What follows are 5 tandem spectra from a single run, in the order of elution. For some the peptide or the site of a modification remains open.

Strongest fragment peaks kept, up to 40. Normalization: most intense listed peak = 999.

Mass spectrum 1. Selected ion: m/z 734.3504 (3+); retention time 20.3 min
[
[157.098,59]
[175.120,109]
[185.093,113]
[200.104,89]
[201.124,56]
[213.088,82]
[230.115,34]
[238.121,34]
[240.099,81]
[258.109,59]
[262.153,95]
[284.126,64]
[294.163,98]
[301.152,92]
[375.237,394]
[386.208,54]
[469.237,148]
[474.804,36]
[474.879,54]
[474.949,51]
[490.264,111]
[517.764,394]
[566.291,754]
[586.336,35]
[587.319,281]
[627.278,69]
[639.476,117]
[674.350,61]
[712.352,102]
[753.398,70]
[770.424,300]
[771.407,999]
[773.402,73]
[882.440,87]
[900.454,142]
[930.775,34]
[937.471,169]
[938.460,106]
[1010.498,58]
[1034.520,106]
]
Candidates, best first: {"ETAQNTQTGNQQEPSPN(deam)LSR": "strong, 90%"}
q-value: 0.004
Peak labels:
| m/z | ion |
|---|---|
| 157.098 | int PS-CO |
| 175.120 | y1 |
| 185.093 | int PS |
| 200.104 | int AQ |
| 201.124 | int LS |
| 213.088 | b2-H2O |
| 230.115 | int TQ |
| 240.099 | int QE-H2O |
| 258.109 | int QE |
| 262.153 | y2 |
| 284.126 | b3-H2O |
| 294.163 | y5++ |
| 301.152 | int TAQ |
| 375.237 | y3 |
| 386.208 | y7++ |
| 490.264 | y4 |
| 587.319 | y5 |
| 627.278 | b6-H2O |
| 674.350 | y6 |
| 753.398 | y7-H2O |
| 771.407 | y7 |
| 882.440 | y8-H2O |
| 900.454 | y8 |
| 1010.498 | y9-H2O |

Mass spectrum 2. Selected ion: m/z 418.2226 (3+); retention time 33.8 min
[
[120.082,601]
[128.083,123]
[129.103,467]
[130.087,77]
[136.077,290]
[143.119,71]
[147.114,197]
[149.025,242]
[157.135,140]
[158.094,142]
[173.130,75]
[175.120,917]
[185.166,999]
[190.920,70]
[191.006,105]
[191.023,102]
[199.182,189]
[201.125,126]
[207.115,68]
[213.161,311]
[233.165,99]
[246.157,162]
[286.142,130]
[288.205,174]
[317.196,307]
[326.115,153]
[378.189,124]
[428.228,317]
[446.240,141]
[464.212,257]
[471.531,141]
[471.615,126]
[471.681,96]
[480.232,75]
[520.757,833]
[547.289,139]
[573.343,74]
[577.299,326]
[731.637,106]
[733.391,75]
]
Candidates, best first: {"VLLGDVSTEAAR + a sodium ion in place of a proton (+21.982 Da) (site open)": "strong, 90%"}
Peak labels:
| m/z | ion |
|---|---|
| 158.094 | y1-NH3 |
| 175.120 | y1 |
| 185.166 | a2 |
| 213.161 | b2 |
| 246.157 | y2 |
| 317.196 | y3 |
| 428.228 | y4-H2O |
| 446.240 | y4 |
| 464.212 | y9++ |
| 520.757 | y10++ |
| 547.289 | y5 |
| 577.299 | y11++ |
| 733.391 | y7 |

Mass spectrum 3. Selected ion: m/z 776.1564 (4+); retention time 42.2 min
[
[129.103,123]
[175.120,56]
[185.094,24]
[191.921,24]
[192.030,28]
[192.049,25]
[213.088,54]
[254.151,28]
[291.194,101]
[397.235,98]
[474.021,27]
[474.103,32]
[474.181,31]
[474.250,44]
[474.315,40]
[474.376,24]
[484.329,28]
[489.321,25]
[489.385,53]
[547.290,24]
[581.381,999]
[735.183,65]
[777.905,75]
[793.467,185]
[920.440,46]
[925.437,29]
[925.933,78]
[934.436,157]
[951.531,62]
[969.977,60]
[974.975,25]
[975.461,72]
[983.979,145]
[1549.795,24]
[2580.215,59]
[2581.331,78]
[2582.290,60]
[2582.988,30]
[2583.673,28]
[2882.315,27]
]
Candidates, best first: {"VTKW(diox)QASEPAHSVNGEGGVLASAPDPPVLR": "very weak, 35%", "anything else": "moderate, 65%"}
Peak labels:
| m/z | ion |
|---|---|
| 175.120 | y1 |
| 185.094 | int PD-CO |
| 213.088 | int PD |
| 291.194 | y5++ |
| 397.235 | y7++ |
| 484.329 | y4 |
| 547.290 | b4 |
| 581.381 | y5 |
| 793.467 | y7 |
| 925.437 | b18-H2O++ |
| 925.933 | b18-NH3++ |
| 934.436 | b18++ |
| 951.531 | y9 |
| 974.975 | b19-H2O++ |
| 975.461 | b19-NH3++ |
| 983.979 | b19++ |

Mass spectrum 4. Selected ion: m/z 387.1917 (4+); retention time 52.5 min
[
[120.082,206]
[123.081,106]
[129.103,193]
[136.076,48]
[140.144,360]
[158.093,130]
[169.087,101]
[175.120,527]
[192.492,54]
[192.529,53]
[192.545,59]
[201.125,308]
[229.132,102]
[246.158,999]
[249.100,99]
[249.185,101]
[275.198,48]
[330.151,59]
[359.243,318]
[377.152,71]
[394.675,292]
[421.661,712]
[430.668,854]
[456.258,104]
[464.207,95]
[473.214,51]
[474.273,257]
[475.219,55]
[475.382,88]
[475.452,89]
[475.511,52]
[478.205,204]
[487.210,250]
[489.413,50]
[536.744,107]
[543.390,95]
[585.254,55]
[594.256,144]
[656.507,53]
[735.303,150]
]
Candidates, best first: {"EHQALQDLVDLAR with a calcium ion in place of two protons (+37.947 Da); the site is not settled": "strong, 90%"}
Peak labels:
| m/z | ion |
|---|---|
| 158.093 | y1-NH3 |
| 175.120 | y1 |
| 229.132 | y2-NH3 |
| 246.158 | y2 |
| 359.243 | y3 |
| 421.661 | b7-H2O++ |
| 430.668 | b7++ |
| 456.258 | y4-H2O |
| 474.273 | y4 |
| 478.205 | b8-H2O++ |
| 487.210 | b8++ |
| 536.744 | b9++ |
| 585.254 | b10-H2O++ |
| 594.256 | b10++ |

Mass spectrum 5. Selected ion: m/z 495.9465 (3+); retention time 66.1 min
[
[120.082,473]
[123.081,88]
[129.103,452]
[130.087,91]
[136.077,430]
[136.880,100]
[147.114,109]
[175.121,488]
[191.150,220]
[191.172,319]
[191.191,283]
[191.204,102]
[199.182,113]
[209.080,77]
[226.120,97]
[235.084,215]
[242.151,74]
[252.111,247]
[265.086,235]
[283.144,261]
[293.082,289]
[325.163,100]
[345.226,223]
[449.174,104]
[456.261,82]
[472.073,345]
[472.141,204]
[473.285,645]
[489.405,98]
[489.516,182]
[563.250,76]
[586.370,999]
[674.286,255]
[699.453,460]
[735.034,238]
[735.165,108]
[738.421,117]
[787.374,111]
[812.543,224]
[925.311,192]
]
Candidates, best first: {"M(diox)EVGPQLLLQAVR": "strong, 90%"}
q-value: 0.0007
Peak labels:
| m/z | ion |
|---|---|
| 175.121 | y1 |
| 226.120 | int PQ |
| 242.151 | int QL |
| 265.086 | a2 |
| 283.144 | int GPQ |
| 293.082 | b2 |
| 345.226 | y3 |
| 449.174 | b4 |
| 456.261 | y4-NH3 |
| 473.285 | y4 |
| 586.370 | y5 |
| 674.286 | b6 |
| 699.453 | y6 |
| 787.374 | b7 |
| 812.543 | y7 |

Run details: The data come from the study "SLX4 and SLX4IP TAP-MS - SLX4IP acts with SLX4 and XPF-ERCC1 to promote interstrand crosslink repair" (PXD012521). Sample source (organism): Homo sapiens. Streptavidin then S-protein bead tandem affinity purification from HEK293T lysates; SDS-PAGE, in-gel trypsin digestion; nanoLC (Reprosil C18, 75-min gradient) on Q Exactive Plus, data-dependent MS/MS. Recorded for this sample: strain: HEK293T; material: cells; treatment: untreated; extract: tandem affinity purification (streptavidin and S-protein beads). Digestion protease: trypsin. Fragmentation by HCD.